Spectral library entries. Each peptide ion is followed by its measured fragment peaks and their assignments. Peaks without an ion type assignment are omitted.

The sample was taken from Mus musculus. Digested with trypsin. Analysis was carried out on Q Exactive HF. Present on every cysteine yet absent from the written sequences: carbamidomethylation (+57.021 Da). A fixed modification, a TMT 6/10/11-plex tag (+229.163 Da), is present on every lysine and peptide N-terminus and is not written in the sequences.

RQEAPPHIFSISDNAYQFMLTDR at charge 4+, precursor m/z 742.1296
101.072 [0.07](imm Q)  110.072 [0.11](imm H)  120.081 [0.18](imm F)  136.076 [0.64](imm Y)  158.093 [0.08](y1-NH3)  175.119 [0.41](y1)
230.171 [0.08](whole tag)  273.120 [0.06](y2-NH3)  292.130 [0.08](internal-YQ)  322.190 [0.06](b3++)  349.196 [0.20](b7+++)  357.709 [0.18](b4++)
374.168 [0.06](y3-NH3)  391.194 [0.12](y3)  406.235 [0.34](b5++)  454.762 [0.36](b6++)  464.926 [0.07](b10+++)  504.278 [0.19](y4)
523.292 [1.00](b7++)  579.834 [0.30](b8++)  635.320 [0.24](y5)  643.374 [0.13](b3)  653.368 [0.15](b9++)  687.879 [0.28](b10-H2O++)
696.884 [0.12](b10++)  697.385 [0.16](b4-NH3)  714.412 [0.15](b4)  782.388 [0.35](y6)  854.457 [0.17](b13++)  893.422 [0.12](y7-NH3)
910.447 [0.22](y7)  911.471 [0.19](b14++)  1045.576 [0.08](b7)  1073.512 [0.11](y8)
Estimated confidence: 99%

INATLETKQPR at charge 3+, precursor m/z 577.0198
158.093 [0.06](y1-NH3)  175.119 [0.09](y1)  230.171 [1.00](whole tag)  255.146 [0.06](y2-NH3)  272.172 [0.08](y2)  315.260 [0.09](a1)
343.255 [0.09](b1)  429.772 [0.05](y5++)  457.298 [0.12](b2)  528.336 [0.10](b3)  629.384 [0.13](b4)  693.900 [0.06](y10++)
871.512 [0.05](b6)
Estimated confidence: 99%

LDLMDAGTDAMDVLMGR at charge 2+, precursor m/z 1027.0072
104.053 [0.08](imm M)  112.088 [0.08](imm R-NH3)  158.093 [0.10](y1-NH3)  175.119 [0.27](y1)  213.160 [0.07](internal-VL)  215.114 [0.12](y2-NH3)
230.171 [0.94](whole tag)  232.141 [0.09](y2)  247.075 [0.05](internal-MD)  315.260 [0.22](a1)  318.112 [0.08](internal-MDA)  343.255 [0.22](b1)
346.156 [0.12](y3-NH3)  363.182 [0.07](y3)  417.180 [0.05](internal-AMDV)  433.138 [0.04](internal-DAMD)  458.282 [1.00](b2)  459.237 [0.04](y4-NH3)
476.266 [0.09](y4)  543.372 [0.05](a3)  571.366 [0.22](b3)  575.335 [0.66](y5)  690.362 [0.05](y6)  702.407 [0.14](b4)
817.435 [0.40](b5)  888.472 [0.11](b6)  892.441 [0.33](y8)  945.495 [0.06](b7)  1161.572 [0.08](b9)  1236.574 [0.17](y12)
1478.674 [0.05](b12)
Estimated confidence: 99%

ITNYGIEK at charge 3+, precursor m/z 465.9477
102.056 [0.04](imm E)  136.076 [1.00](imm Y)  230.170 [0.48](whole tag)  244.158 [0.04](y2-H2O++)  315.260 [0.16](a1)  343.254 [0.29](b1)
376.276 [0.49](y1)  416.308 [0.02](a2)  426.292 [0.07](b2-H2O)  444.302 [0.27](b2)  487.308 [0.16](y2-H2O)  505.319 [0.69](y2)
530.351 [0.17](a3)  540.335 [0.09](b3-H2O)  558.346 [0.86](b3)  618.404 [0.09](y3)  675.425 [0.09](y4)  693.415 [0.15](a4)
721.410 [0.14](b4)  750.434 [0.02](a5)  761.404 [0.06](b5-NH3)  778.431 [0.25](b5)
Estimated confidence: 99%